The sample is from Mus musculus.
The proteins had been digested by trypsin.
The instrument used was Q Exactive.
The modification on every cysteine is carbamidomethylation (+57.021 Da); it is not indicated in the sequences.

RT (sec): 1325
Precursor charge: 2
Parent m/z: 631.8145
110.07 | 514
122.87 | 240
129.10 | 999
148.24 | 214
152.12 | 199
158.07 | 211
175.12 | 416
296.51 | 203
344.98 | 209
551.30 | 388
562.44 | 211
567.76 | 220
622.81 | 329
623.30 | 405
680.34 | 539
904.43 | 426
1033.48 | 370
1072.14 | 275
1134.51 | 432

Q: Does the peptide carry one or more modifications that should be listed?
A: None to report.

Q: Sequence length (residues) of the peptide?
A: Peptide length = 10 residues.

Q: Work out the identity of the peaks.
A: 175.12 -> y1 +R, 551.30 -> y4 +QTF, 680.34 -> y5 +E, 904.43 -> y7 +SH, 1033.48 -> y8 +E, 1134.51 -> y9 +T, 567.76 -> y9++, 622.81 -> parent-H2O++, 623.30 -> parent-NH3++, 110.07 -> imm H

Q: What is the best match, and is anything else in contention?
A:
1. KTESHEQTFR (near certain)

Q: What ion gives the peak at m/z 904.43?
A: The peak at m/z 904.43 belongs to y7, i.e. the last 7 residues (SHEQTFR), charge 1+.

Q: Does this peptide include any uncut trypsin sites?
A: Total missed: 1 (after K1).

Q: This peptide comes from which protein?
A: Factor VII-activating protease (Habp2, Q8K0D2), residues 380 to 389.

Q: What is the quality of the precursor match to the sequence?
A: Theory gives m/z 631.8098; the error is then +7.4 ppm.